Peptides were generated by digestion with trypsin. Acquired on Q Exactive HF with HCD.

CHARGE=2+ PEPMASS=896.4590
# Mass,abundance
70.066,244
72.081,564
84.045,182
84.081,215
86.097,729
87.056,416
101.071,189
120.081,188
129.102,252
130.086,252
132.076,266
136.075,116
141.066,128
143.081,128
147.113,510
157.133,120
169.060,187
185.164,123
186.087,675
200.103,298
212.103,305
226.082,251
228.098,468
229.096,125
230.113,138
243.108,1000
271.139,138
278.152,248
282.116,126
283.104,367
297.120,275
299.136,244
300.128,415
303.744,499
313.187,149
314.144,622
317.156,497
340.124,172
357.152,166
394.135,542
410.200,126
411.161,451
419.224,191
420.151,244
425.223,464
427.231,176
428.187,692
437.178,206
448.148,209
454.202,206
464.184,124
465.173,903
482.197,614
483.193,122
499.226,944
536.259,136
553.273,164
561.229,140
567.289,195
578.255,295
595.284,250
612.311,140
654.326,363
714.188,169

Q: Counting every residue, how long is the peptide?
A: The peptide is 16 residues long.

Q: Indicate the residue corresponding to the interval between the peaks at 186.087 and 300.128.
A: Delta = 114.041; match: asparagine (N) (residue mass 114.043).

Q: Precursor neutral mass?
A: The value is 1790.903 Da, the product of (m/z − 1.00728) and 2.

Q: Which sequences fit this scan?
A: ANNQAIVVEAQTQFMK
Probability correct: 99%

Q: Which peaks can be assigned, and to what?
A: 72.08 Imm-V, 84.05 Imm-E-H2O, 84.08 Imm-K-NH3, 86.10 Imm-L/I, 87.06 Imm-N, 101.07 Imm-Q, 120.08 Imm-F, 129.10 y1-H2O, 130.09 y1-NH3, 147.11 y1, 169.06 b2-NH3, 186.09 b2, 200.10 int. QA, 212.10 int. QT-H2O, 230.11 int. QT, 243.11 int. NQ, 278.15 y2, 282.12 b3-H2O, 283.10 b3-NH3, 300.13 b3, 313.19 int. QAI, 314.14 int. NQA, 357.15 int. NNQ, 411.16 b4-NH3, 425.22 y3, 427.23 int. NQAI, 428.19 b4, 482.20 b5-NH3, 499.23 b5, 536.26 y4-NH3, 553.27 y4, 595.28 b6-NH3, 612.31 b6, 654.33 y5

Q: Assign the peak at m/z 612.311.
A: Assignment for m/z 612.311: b6, i.e. the first 6 residues (ANNQAI), charge 1+.

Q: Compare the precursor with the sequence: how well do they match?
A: With a calculated m/z of 896.4565, the error comes to +2.7 ppm.

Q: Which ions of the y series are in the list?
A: y1, y2, y3, y4 and y5.